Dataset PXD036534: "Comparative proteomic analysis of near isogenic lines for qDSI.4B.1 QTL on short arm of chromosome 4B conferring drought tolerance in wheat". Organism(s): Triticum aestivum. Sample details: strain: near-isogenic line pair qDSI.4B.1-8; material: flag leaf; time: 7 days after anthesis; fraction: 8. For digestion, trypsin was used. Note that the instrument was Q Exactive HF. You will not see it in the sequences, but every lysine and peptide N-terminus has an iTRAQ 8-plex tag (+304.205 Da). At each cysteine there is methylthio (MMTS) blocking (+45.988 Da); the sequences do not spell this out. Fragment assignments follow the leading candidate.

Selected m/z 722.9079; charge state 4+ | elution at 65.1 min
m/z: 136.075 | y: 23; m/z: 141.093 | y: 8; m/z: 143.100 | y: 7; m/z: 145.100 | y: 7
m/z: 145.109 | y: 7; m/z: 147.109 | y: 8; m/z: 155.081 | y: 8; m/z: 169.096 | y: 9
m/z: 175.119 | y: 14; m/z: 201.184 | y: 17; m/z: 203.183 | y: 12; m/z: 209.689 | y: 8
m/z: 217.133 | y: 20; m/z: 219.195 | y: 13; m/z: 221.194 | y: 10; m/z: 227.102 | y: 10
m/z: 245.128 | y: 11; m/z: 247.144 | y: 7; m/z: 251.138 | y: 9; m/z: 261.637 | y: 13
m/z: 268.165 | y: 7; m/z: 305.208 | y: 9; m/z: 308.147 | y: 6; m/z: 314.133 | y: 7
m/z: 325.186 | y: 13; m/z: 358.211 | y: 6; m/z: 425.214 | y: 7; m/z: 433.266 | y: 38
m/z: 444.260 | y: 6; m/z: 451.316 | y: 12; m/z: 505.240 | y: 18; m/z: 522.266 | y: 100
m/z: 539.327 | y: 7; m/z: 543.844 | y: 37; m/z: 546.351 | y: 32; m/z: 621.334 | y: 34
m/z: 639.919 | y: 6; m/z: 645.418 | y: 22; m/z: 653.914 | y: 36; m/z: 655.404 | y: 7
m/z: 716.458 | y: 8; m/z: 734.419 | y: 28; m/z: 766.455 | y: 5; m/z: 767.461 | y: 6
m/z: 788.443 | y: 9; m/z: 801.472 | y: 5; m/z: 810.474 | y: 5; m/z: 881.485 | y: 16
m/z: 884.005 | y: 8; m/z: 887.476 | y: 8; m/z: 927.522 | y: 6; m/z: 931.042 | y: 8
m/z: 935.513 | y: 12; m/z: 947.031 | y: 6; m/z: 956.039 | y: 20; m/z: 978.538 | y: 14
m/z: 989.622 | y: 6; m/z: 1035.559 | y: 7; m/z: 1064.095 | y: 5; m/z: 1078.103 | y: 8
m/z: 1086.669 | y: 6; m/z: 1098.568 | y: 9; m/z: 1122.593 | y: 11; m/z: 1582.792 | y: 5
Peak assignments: y1 +R 175.119; y3 +SY 425.214; y4 +P 522.266; y4++ 261.637; y5 +V 621.334; y6 +L 734.419; y7 +F 881.485; y8 +P 978.538; y9 +G 1035.559; y10 +S 1122.593; y14 1582.792; b1 +Q 433.266; b2 +L 546.351; b3 +V 645.418; b4 +A 716.458; b7++ +TGK 653.914; b10++ +PES 810.474; b11++ +F 884.005; b12++ +S 927.522; b13++ +G 956.039; b15++ +PF 1078.103; y4-NH3 505.240; b10-H2O++ 801.472; b13-H2O++ 947.031; internal GP 155.081; internal PF-CO 217.133; internal PE 227.102; internal PF 245.128; internal PES 314.133; internal PFL 358.211; imm(Y) 136.075
ID: QLVATGKPESFSGPFLVPSYR, very strong
Formula: C120[13C]14H210N32[15N]2O36 | Calculated monoisotopic mass: 2887.6057 Da | Error: -1.1 ppm | Share of listed intensity explained: 64% | Bond coverage: 15 of 20 | Measured neutral mass: 2887.602 Da | Order not fixed by the main ion series: T5-K7, P8-S10, S19-Y20